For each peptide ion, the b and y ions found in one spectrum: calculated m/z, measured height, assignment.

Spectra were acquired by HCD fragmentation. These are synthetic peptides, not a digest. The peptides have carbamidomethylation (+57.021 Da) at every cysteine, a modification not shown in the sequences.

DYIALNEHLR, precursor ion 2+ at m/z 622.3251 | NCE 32
* 175.119;97 = y1
* 279.098;769 = b2
* 288.203;68 = y2
* 334.677;26 = y5²⁺
* 391.219;85 = y6²⁺
* 392.182;309 = b3
* 425.262;130 = y3
* 426.738;168 = y7²⁺
* 463.219;139 = b4
* 483.280;149 = y8²⁺
* 554.305;94 = y4
* 564.812;20 = y9²⁺
* 576.303;10 = b5
* 668.347;407 = y5
* 690.346;2 = b6
* 781.432;467 = y6
* 819.388;6 = b7
* 852.469;999 = y7
* 956.447;11 = b8
* 965.553;247 = y8
* 1069.531;4 = b9

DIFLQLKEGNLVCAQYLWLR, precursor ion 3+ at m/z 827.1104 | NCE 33
* 175.119;185 = y1
* 229.118;288 = b2
* 288.203;120 = y2
* 376.187;345 = b3
* 474.282;255 = y3
* 489.271;126 = b4
* 555.282;26 = y8²⁺
* 579.811;26 = b10²⁺
* 587.366;166 = y4
* 617.329;83 = b5
* 636.353;70 = b11²⁺
* 730.413;98 = b6
* 750.430;333 = y5
* 875.459;40 = y14²⁺
* 878.488;300 = y6
* 932.001;21 = y15²⁺
* 949.525;412 = y7
* 1044.572;85 = b9
* 1052.572;25 = y17²⁺
* 1109.556;999 = y8
* 1126.106;24 = y18²⁺
* 1158.615;188 = b10
* 1208.625;161 = y9
* 1271.699;68 = b11
* 1492.773;23 = y12

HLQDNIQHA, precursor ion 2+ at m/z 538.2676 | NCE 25
* 227.114;724 = y2
* 251.150;753 = b2
* 355.172;99 = y3
* 379.209;50 = b3
* 469.738;44 = y8²⁺
* 493.744;797 = b8²⁺
* 494.236;544 = b4
* 582.299;112 = y5
* 608.279;107 = b5
* 697.326;131 = y6
* 721.363;264 = b6
* 825.385;739 = y7
* 849.421;999 = b7
* 938.469;363 = y8

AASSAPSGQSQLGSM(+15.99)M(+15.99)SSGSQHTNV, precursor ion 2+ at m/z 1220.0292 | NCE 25
* 388.183;69 = b5
* 470.236;39 = y4
* 742.348;63 = y7
* 757.348;77 = b9
* 916.412;41 = y9
* 934.399;35 = y18²⁺
* 972.438;42 = b11
* 1026.442;999 = y20²⁺
* 1061.960;229 = y21²⁺
* 1063.447;62 = y10
* 1085.522;103 = b12
* 1104.468;57 = b23²⁺
* 1105.476;58 = y22²⁺
* 1142.544;47 = b13
* 1148.992;200 = y23²⁺
* 1161.490;90 = b24²⁺
* 1210.483;59 = y11
* 1297.515;80 = y12
* 1354.536;272 = y13
* 1467.620;113 = y14
* 1682.711;97 = y16
* 1867.791;70 = y18

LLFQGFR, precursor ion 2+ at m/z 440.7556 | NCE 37
* 175.119;263 = y1
* 227.175;174 = b2
* 254.137;3 = y4²⁺
* 322.187;38 = y2
* 327.672;5 = y5²⁺
* 374.244;3 = b3
* 379.209;340 = y3
* 507.267;370 = y4
* 654.336;999 = y5
* 767.420;220 = y6

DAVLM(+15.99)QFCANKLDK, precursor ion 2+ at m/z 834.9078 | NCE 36
* 147.113;283 = y1
* 187.071;823 = b2
* 262.140;304 = y2
* 286.140;999 = b3
* 375.224;153 = y3
* 399.224;173 = b4
* 503.319;125 = y4
* 617.362;195 = y5
* 635.800;40 = y10²⁺
* 688.399;156 = y6
* 692.342;51 = y11²⁺
* 848.429;392 = y7
* 995.498;452 = y8
* 1123.556;196 = y9
* 1270.592;76 = y10

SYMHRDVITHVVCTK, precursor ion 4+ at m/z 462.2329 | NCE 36
* 147.113;933 = y1
* 248.160;619 = y2
* 251.103;204 = b2
* 260.105;74 = b4²⁺
* 282.150;47 = y7³⁺
* 372.197;337 = y6²⁺
* 395.669;230 = b6²⁺
* 408.191;732 = y3
* 422.721;156 = y7²⁺
* 445.203;262 = b7²⁺
* 488.930;77 = y12³⁺
* 501.745;68 = b8²⁺
* 507.260;999 = y4
* 532.610;204 = y13³⁺
* 552.269;59 = b9²⁺
* 606.328;607 = y5
* 743.387;202 = y6
* 844.435;185 = y7
* 1002.483;52 = b8
* 1103.530;60 = b9

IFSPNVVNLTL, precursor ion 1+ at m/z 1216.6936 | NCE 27
* 261.160;25 = b2
* 346.234;16 = y3
* 348.192;64 = b3
* 460.277;29 = y4
* 658.356;999 = b6
* 757.424;857 = b7
* 869.509;774 = y8
* 871.467;597 = b8
* 956.541;351 = y9
* 984.551;997 = b9
* 1085.599;248 = b10

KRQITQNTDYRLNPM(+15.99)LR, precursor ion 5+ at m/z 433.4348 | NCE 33
* 175.119;624 = y1
* 176.120;34 = b4³⁺
* 207.135;13 = b3²⁺
* 263.677;55 = b4²⁺
* 266.649;999 = y4²⁺
* 285.203;40 = b2
* 288.203;563 = y2
* 314.200;85 = b5²⁺
* 378.230;110 = b6²⁺
* 380.213;38 = y6²⁺
* 413.262;56 = b3
* 435.238;294 = y3
* 435.251;294 = b7²⁺
* 458.263;35 = y7²⁺
* 468.916;104 = b11³⁺
* 485.775;16 = b8²⁺
* 506.611;46 = b12³⁺
* 526.346;60 = b4
* 532.291;87 = y4
* 539.795;219 = y8²⁺
* 543.289;92 = b9²⁺
* 544.625;128 = b13³⁺
* 597.308;136 = y9²⁺
* 627.394;35 = b5
* 702.871;26 = b11²⁺
* 755.452;31 = b6
* 759.413;22 = b12²⁺
* 759.418;22 = y6

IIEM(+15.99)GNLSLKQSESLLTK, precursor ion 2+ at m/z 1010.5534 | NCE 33
* 147.113;336 = y1
* 227.175;559 = b2
* 248.160;999 = y2
* 356.218;307 = b3
* 361.245;455 = y3
* 474.329;183 = y4
* 560.275;126 = b5
* 561.361;340 = y5
* 673.898;65 = y12²⁺
* 674.318;164 = b6
* 690.403;89 = y6
* 730.920;127 = y13²⁺
* 759.430;173 = y14²⁺
* 777.435;387 = y7
* 787.402;114 = b7
* 832.948;171 = y15²⁺
* 897.469;264 = y16²⁺
* 905.494;599 = y8
* 954.011;81 = y17²⁺
* 1033.589;436 = y9
* 1115.613;58 = b10
* 1146.673;323 = y10
* 1233.705;780 = y11
* 1243.672;92 = b11
* 1346.789;257 = y12
* 1460.832;163 = y13
* 1517.853;358 = y14
* 1546.778;70 = b14
* 1793.931;74 = y16

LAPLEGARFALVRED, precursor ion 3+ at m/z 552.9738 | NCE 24
* 134.045;2 = y1
* 185.128;285 = b2
* 282.181;14 = b3
* 316.174;3 = y5²⁺
* 395.265;5 = b4
* 404.737;2 = b8²⁺
* 419.188;3 = y3
* 478.272;11 = b9²⁺
* 503.277;7 = y8²⁺
* 513.790;5 = b10²⁺
* 518.257;11 = y4
* 524.308;7 = b5
* 538.796;9 = y9²⁺
* 567.307;131 = y10²⁺
* 631.341;11 = y5
* 631.828;336 = y11²⁺
* 688.370;173 = y12²⁺
* 702.378;5 = y6
* 736.896;999 = y13²⁺
* 772.415;68 = y14²⁺
* 849.446;4 = y7

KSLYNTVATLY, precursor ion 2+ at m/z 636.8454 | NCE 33
* 182.081;999 = y1
* 216.134;38 = b2
* 295.165;433 = y2
* 329.218;46 = b3
* 354.190;131 = b6²⁺
* 396.213;33 = y3
* 403.724;62 = b7²⁺
* 489.766;59 = b9²⁺
* 492.282;75 = b4
* 606.325;64 = b5
* 707.372;412 = b6
* 806.441;403 = b7
* 877.478;405 = b8
* 944.472;48 = y8
* 978.525;575 = b9
* 1091.609;164 = b10